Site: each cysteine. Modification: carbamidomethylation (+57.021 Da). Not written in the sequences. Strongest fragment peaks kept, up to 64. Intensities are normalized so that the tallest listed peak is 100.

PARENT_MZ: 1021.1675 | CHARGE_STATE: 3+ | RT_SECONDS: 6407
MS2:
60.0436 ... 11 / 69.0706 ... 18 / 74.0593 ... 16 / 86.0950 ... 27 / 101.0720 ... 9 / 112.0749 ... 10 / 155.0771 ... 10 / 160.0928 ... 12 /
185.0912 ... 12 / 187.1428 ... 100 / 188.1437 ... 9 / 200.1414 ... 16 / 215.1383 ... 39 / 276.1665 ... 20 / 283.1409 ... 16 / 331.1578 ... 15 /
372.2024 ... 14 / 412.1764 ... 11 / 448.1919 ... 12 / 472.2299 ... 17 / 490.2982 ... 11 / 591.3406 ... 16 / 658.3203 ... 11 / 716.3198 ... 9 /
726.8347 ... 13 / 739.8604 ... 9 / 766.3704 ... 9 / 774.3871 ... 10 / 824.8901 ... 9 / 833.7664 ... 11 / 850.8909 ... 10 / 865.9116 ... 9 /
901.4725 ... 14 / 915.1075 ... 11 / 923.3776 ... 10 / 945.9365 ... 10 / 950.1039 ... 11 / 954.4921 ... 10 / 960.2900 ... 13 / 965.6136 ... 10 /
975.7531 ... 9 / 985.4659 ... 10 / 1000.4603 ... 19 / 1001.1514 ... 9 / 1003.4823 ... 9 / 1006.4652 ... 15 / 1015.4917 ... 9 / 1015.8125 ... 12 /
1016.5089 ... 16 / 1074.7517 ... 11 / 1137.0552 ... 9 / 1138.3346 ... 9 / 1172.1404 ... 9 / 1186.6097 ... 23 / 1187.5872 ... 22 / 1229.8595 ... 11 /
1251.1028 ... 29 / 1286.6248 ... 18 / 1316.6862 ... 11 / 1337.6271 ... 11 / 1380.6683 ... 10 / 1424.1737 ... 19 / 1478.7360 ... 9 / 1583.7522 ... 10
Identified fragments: 276.17 = y2+ +TR; 490.30 = y4+ +TI; 591.34 = y5+ +T; 901.47 = y7+ +FY; 1016.51 = y8+ +D; 1186.61 = y10+ +GI; 658.32 = y11++ +E; 1478.74 = y12+ +Y; 739.86 = y12++; 1251.10 = y21++; 1286.62 = y22++ +A; 1380.67 = y24++ +ST; 1424.17 = y25++ +S; 215.14 = b2+ +TL; 1583.75 = b15+; 74.06 = a1+; 187.14 = a2+; 1015.49 = p-NH3+++; 331.16 = int. QTT; 60.04 = S immonium; 86.10 = L/I immonium; 101.07 = Q immonium; 188.14 = a2+ isotope
Hits: {"TLSSTAQTTIEIDSLYEGIDFYTTITR, carrying a sodium ion in place of a proton (+21.982 Da) at an undetermined site": "about even, 40%", "anything else": "about even, 60%"}

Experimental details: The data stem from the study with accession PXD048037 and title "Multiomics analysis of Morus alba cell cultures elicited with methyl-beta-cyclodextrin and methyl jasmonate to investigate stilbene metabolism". Taxonomy: Morus alba. The sample: material: suspension culture cells; extract: total protein, phenol extraction, tryptic digest; treatment: control (unelicited); time: 24 h. Proteins were proteolysed with trypsin. Instrument and fragmentation method: 6550 iFunnel Q-TOF LC/MS, CID.